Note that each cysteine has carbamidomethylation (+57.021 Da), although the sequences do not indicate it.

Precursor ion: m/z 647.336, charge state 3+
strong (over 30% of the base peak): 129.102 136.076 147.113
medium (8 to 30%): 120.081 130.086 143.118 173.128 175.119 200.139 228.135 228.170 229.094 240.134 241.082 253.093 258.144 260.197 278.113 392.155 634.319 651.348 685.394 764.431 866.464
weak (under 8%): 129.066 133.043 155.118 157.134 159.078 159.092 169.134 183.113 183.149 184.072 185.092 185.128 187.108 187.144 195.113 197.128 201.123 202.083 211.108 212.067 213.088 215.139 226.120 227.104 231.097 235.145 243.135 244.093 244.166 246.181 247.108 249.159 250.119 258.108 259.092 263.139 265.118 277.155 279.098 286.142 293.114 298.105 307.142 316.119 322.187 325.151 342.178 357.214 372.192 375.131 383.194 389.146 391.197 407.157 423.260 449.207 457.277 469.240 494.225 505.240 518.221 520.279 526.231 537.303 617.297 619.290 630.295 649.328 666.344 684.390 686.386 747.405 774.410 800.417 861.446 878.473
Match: VKEYNLNNSNINNYIK
Conf.: secure
Also possible: nothing close
PTMs: none; Formula: C85H134N24O28; Calculated mass: 1938.9799 Da; Matched intensity: 45%; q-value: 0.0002; From protein: Uncharacterized protein (TDE_0559, Q73Q84); Location: 65-80; Species: Treponema denticola; Observed mass: 1938.986 Da
Fragment annotation: 129.10 -> y1-H2O | 130.09 -> y1-NH3 | 136.08 -> immonium Y | 147.11 -> y1 | 228.17 -> b2 | 260.20 -> y2 | 342.18 -> internal NLN | 357.21 -> b3 | 389.15 -> internal EYN-H2O | 391.20 -> internal YNL | 392.16 -> internal NNY | 407.16 -> internal EYN | 423.26 -> y3 | 505.24 -> internal YNLN | 520.28 -> b4 | 537.30 -> y4 | 617.30 -> b5-NH3 | 634.32 -> b5 | 651.35 -> y5 | 747.41 -> b6 | 764.43 -> y6 | 861.45 -> b7 | 878.47 -> y7

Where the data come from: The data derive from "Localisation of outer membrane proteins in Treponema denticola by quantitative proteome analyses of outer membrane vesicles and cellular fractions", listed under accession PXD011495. The material is from Treponema denticola ATCC 35405. The sample: strain: ATCC 35405. Protease for the digest: trypsin. Instrument = Q Exactive.